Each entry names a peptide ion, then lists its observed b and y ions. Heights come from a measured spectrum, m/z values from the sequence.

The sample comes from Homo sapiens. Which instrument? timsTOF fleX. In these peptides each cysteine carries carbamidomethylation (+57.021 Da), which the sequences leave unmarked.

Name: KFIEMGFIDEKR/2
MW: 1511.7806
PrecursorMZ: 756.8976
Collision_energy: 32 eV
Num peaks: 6
276.171 999 b2
518.297 578 b4
864.457 445 y7
995.498 313 y8
1237.625 132 y10
1338.676 782 b11

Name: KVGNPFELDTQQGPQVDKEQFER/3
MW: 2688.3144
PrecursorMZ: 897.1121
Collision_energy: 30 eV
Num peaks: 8
399.235 999 b4
579.289 223 y4
615.312 583 b11++
643.356 410 b6
666.831 608 y11++
836.426 354 y6
927.455 869 b17++
1146.051 360 y19++

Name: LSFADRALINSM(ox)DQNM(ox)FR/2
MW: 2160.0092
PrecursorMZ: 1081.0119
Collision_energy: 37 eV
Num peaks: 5
711.324 999 y5
874.478 898 b8
987.562 912 b9
1174.462 536 y9
1287.546 753 y10

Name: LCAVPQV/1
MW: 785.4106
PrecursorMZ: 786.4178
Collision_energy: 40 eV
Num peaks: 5
246.145 999 y2
343.198 694 y3
345.159 641 b3
442.266 599 y4
444.228 400 b4

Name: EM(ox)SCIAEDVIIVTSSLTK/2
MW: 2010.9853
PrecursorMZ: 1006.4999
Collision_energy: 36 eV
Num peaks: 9
535.309 755 y5
636.356 682 y6
637.232 597 b5
708.269 280 b6
735.425 573 y7
848.509 634 y8
1060.661 512 y10
1175.688 926 y11
1277.575 999 b11

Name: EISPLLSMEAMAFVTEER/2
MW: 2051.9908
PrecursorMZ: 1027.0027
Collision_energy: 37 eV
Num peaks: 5
540.303 999 b5
653.387 646 b6
780.389 747 y6
1182.546 303 y10
1420.685 182 b13

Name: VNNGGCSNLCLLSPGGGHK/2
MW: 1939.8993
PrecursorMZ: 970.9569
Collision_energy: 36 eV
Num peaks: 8
639.321 999 y7
689.267 870 b7
752.405 886 y8
916.394 854 b9
1076.425 290 b10
1138.604 419 y11
1556.731 177 y15
1657.742 145 b17

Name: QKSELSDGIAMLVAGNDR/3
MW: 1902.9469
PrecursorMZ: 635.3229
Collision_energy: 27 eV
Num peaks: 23
372.704 479 y7++
423.204 484 b8++
461.210 741 y4
473.742 242 y9++
479.746 479 b9++
515.264 797 b10++
530.284 192 y10++
532.247 424 y5
580.784 414 b11++
586.320 368 b5
616.309 288 y12++
631.316 999 y6
637.326 469 b12++
722.379 368 b14++
744.400 383 y7
788.378 217 b7
845.400 318 b8
875.440 121 y8
946.477 212 y9
958.484 141 b9
1029.521 187 b10
1160.562 328 b11
1273.646 232 b12

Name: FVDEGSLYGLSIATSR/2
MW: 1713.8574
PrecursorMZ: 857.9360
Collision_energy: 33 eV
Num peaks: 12
363.199 500 y3
547.320 511 y5
548.235 546 b5
634.352 651 y6
747.436 790 y7
748.351 999 b7
804.457 709 y8
911.415 604 b8
967.521 767 y9
968.436 105 b9
1081.520 755 b10
1224.658 465 y12

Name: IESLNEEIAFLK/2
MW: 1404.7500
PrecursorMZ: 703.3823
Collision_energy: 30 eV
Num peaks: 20
243.134 658 b2
260.197 197 y2
330.166 337 b3
407.265 233 y3
443.250 95 b4
478.302 361 y4
557.293 405 b5
591.386 228 y5
686.336 188 b6
720.429 552 y6
815.378 151 b7
849.472 454 y7
928.462 22 b8
963.515 525 y8
999.499 58 b9
1076.599 148 y9
1146.568 131 b10
1163.631 999 y10
1259.652 197 b11
1292.673 153 y11

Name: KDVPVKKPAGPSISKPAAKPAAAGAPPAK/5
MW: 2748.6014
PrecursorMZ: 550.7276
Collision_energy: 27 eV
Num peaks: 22
244.129 698 b2
315.203 622 y3
343.198 858 b3
398.258 754 b7++
412.255 754 y4
440.250 980 b4
482.303 537 b9++
539.319 292 b5
540.314 386 y6
609.354 848 y14++
611.351 613 y7
667.414 519 b6
673.401 726 y15++
682.388 905 y8
716.917 914 y16++
753.425 320 y9
795.509 283 b7
850.478 999 y10
865.502 923 y19++
886.525 509 b18++
894.012 877 y20++
978.057 641 y22++

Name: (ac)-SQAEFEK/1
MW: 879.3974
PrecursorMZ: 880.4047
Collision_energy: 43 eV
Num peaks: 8
258.108 638 b2
329.146 377 b3
423.224 792 y3
458.188 999 b4
552.266 192 y4
605.257 476 b5
623.304 246 y5
751.362 530 y6